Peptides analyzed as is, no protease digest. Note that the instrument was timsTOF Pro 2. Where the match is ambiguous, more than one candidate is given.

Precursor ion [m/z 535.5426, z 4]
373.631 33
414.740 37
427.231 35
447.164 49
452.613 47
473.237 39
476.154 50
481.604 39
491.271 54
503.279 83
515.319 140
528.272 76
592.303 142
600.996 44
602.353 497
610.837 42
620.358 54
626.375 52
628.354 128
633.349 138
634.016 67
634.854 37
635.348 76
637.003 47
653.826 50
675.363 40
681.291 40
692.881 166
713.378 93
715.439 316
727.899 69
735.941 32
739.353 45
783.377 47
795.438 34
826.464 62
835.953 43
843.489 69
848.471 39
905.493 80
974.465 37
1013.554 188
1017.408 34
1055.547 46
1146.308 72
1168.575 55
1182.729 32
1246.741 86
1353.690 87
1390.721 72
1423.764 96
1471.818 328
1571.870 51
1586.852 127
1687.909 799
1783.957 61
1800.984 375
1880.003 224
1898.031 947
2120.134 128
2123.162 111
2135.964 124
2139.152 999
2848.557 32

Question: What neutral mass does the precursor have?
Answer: Applying (m/z − 1.00728) × 4 yields 2138.141 Da.

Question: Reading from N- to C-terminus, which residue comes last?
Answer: That is alanine (A).

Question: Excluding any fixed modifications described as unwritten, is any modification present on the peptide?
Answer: Yes. To be listed: acetylation on the N-terminus.

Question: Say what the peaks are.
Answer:
y5: 515.319
y6: 602.353
y7: 715.439
y8: 843.489
y11(2+): 628.354
y12(2+): 692.881
y13: 1471.818
y13(3+): 491.271
y14: 1586.852
y15: 1687.909
y16: 1800.984
y16(3+): 600.996
y17: 1898.031
y17(3+): 633.349
y18(2+): 1013.554
b10: 1168.575
b16: 1880.003
y8-17: 826.464
y13-17(2+): 727.899
y15-17(2+): 835.953
y16-17: 1783.957
prec: 2139.152

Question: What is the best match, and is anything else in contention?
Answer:
1) [Acetyl]-AKPLTDSERQKQISVRGIA (prob. 0.99)

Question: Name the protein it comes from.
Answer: Glycogen phosphorylase, brain form (Pygb, P53534), residues 2 to 20.

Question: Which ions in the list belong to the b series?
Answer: b10 and b16.